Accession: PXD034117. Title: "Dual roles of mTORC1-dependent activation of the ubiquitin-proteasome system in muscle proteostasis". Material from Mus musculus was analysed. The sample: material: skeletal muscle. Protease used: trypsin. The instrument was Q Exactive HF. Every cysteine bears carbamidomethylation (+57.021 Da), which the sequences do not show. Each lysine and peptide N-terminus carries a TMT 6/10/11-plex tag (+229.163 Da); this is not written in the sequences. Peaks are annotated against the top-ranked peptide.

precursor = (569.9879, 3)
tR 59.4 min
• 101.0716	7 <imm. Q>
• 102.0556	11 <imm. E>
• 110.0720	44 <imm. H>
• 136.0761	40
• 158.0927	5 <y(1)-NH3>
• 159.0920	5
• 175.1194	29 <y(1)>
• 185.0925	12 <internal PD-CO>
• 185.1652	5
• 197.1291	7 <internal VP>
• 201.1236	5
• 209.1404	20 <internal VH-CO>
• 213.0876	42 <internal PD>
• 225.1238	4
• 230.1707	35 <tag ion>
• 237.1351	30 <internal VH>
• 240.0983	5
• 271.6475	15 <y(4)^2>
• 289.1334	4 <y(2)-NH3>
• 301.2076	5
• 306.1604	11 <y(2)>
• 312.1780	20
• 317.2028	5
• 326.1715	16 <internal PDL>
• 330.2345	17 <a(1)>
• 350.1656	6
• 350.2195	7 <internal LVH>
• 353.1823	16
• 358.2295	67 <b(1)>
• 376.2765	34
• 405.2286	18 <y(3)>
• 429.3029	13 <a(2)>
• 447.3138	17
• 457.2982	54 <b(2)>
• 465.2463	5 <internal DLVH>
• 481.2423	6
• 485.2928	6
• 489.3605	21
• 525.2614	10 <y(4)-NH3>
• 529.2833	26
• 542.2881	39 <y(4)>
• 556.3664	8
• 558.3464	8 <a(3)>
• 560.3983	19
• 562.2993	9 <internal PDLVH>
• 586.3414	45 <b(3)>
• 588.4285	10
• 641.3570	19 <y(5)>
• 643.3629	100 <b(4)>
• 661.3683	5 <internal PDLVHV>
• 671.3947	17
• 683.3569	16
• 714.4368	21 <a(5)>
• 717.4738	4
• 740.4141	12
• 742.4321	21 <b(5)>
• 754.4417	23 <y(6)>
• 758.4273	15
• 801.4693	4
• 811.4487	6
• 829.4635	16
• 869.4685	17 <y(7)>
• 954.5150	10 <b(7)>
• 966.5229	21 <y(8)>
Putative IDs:
#1 QVEGVPDLVHVMR (0.99)
Modifications: only the fixed ones
Formula: C72[13C]4H127N20[15N]O21S
Calculated monoisotopic mass: 1706.9341 Da
Bond coverage: 12 of 12
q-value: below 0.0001
Observed mass: 1706.942 Da
Probably co-isolated: QVVDSAYEVIK, charge 3, m/z 570.34; its peaks: y(1) 376.2765, y(2) 489.3605, b(3) 556.3664, y(3) 588.4285, b(4) 671.3947, y(4) 717.4738, b(5) 758.4273, b(6) 829.4635